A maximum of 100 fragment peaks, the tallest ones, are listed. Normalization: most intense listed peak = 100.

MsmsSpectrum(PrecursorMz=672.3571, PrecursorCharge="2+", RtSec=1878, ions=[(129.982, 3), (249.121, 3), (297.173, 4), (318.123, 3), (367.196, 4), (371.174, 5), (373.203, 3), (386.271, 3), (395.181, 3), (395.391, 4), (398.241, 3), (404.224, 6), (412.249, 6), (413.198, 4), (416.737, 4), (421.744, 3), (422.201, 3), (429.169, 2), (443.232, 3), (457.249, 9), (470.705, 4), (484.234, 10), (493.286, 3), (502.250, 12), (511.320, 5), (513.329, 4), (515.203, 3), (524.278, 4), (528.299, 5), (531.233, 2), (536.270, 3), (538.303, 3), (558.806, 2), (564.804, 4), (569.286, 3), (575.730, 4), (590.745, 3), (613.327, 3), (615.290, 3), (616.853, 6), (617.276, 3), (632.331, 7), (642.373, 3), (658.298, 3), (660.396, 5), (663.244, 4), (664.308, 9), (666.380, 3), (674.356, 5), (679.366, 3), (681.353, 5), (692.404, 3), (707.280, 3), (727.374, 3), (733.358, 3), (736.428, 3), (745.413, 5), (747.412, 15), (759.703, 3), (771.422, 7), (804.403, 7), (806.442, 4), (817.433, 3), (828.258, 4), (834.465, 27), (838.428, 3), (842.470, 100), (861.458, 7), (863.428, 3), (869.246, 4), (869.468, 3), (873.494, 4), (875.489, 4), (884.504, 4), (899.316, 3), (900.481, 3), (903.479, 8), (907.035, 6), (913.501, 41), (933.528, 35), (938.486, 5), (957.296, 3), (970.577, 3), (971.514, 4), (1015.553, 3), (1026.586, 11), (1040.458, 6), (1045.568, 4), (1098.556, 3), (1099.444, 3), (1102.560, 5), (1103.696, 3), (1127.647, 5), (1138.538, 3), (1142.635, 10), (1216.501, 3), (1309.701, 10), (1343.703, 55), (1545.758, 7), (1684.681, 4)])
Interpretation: ESTLAPLLDTAGR, probability 0.99
Molecular formula: C57H98N16O21; Calculated mass: 1342.7092 Da; Precursor mass error: -7.1 ppm; Matched intensity: 38%; Backbone bonds with an ion: 7 of 12; Protein's organism: Periconia digitata; Precursor neutral mass: 1342.700 Da
Marked peaks:
* 404.224 = y4
* 632.331 = y6
* 745.413 = y7
* 842.470 = y8
* 421.744 = y8++
* 913.501 = y9
* 1026.586 = y10
* 1127.647 = y11
* 502.250 = b5
* 413.198 = b4-H2O
* 484.234 = b5-H2O
* 1343.703 = parent

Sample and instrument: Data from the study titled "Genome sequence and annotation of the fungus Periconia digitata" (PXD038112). The sample was prepared from Periconia digitata. Sample conditions: strain: Y3 (CNCM I-4278); material: mycelium. Proteins were proteolysed with trypsin. Acquisition instrument: timsTOF Pro.